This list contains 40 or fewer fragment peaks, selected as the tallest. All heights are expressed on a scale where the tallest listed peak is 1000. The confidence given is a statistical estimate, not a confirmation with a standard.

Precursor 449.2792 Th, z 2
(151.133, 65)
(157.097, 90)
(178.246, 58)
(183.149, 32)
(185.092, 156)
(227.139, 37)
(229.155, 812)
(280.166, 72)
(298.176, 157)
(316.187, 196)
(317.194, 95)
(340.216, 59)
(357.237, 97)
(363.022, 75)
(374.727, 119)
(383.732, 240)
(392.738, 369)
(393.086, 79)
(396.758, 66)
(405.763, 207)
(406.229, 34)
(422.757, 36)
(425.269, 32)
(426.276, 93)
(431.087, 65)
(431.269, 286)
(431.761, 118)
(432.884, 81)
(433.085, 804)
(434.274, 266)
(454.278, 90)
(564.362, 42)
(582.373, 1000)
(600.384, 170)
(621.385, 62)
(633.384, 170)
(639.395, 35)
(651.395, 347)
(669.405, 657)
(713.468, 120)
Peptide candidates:
1. SPLRKSPL [99%]
Theoretical neutral mass: 896.5444 Da; Precursor mass error: -0.6 ppm; Explained intensity: 62%; Bond coverage: 7 of 7; Protein: Serine/threonine-protein kinase N1 (PKN1, Q16512); Position in protein: 603-610; Precursor neutral mass: 896.544 Da
Assigned peaks:
* 157.097 = a2
* 185.092 = b2
* 229.155 = y2
* 280.166 = b3-H2O
* 298.176 = b3
* 316.187 = y3
* 357.237 = y6++
* 374.727 = b7-H2O++
* 383.732 = b7++
* 396.758 = y7-H2O++
* 405.763 = y7++
* 426.276 = y4-H2O
* 454.278 = b4
* 564.362 = b5-H2O
* 582.373 = b5
* 600.384 = y5
* 651.395 = b6-H2O
* 669.405 = b6
* 713.468 = y6

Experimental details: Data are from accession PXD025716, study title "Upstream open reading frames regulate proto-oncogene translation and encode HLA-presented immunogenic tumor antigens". The biological material was derived from Homo sapiens. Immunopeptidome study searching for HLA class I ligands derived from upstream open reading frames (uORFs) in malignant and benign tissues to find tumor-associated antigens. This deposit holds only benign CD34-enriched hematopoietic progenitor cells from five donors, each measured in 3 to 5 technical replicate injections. Recorded for this sample: material: CD34-enriched hematopoietic progenitor cells from mobilized blood; clinical group: benign (no hematological malignancy); extract: HLA class I peptides (W6/32 immunoaffinity); method: nano-LC-MS/MS, Orbitrap Fusion Lumos, CID, positive. The analysis was done without digesting the sample with a protease. Fragmentation technique: CID.